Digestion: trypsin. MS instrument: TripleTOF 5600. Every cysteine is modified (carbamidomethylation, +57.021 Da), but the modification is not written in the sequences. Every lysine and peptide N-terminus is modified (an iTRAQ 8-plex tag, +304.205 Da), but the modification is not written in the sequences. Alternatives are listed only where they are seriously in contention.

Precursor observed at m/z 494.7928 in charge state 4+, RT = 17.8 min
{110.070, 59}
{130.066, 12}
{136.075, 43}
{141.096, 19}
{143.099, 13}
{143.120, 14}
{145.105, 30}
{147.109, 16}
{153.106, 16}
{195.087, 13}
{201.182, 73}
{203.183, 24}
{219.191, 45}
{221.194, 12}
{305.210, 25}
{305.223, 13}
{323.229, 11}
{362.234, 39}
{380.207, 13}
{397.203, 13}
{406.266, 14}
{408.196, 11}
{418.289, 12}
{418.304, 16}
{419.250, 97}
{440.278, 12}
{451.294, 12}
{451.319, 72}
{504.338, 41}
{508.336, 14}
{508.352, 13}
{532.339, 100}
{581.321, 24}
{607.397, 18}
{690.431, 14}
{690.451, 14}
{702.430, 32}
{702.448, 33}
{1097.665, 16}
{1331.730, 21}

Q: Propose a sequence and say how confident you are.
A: GGILGLGGVGHM(+15.99)GVK
Reliability: 99%

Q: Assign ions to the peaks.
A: b3 = 532.339; b2 = 419.250; y1 = 451.319; H immonium = 110.070; a3 = 504.338; b1 = 362.234; b5 = 702.448; whole tag = 305.210; y9^2 = 581.321; y11 = 1331.730; y3 = 607.397; GH internal = 195.087

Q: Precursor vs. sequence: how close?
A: m/z calculated: 494.7947. Resulting error: -3.9 ppm.

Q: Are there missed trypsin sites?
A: Zero missed sites.